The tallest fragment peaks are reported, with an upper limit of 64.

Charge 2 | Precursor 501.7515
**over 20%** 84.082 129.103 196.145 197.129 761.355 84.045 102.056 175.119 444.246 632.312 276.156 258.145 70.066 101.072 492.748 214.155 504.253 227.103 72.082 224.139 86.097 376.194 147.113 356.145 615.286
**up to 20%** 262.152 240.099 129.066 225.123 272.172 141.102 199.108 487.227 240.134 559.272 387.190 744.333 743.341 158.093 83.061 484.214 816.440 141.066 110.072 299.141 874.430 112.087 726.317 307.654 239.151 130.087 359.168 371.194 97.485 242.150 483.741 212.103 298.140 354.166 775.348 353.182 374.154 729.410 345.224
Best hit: QLEQQNSR
Confidence in the match: near certain, 99%
Chemical formula: C39H67N15O16 | Theoretical neutral mass: 1001.4890 Da | Backbone bonds with an ion: 6 of 7 | Measured neutral mass: 1001.488 Da
Ions assigned: 175.119 is y1 | 262.152 is y2 | 376.194 is y3 | 504.253 is y4 | 632.312 is y5 | 761.355 is y6 | 242.150 is b2 | 371.194 is b3 | 158.093 is y1-NH3 | 359.168 is y3-NH3 | 487.227 is y4-NH3 | 615.286 is y5-NH3 | 307.654 is y5-H2O++ | 743.341 is y6-H2O | 744.333 is y6-NH3 | 224.139 is b2-H2O | 225.123 is b2-NH3 | 353.182 is b3-H2O | 354.166 is b3-NH3 | 101.072 is a1 | 214.155 is a2 | 492.748 is prec-H2O++ | 84.045 is Imm-E-H2O | 86.097 is Imm-L/I | 102.056 is Imm-E | 112.087 is Imm-R-NH3

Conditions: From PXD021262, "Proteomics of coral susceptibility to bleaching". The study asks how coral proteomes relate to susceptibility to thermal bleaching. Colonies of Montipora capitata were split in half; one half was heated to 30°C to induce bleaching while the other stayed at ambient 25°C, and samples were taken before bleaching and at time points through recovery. Protein digestion was performed with trypsin. Acquisition: HCD on Q Exactive.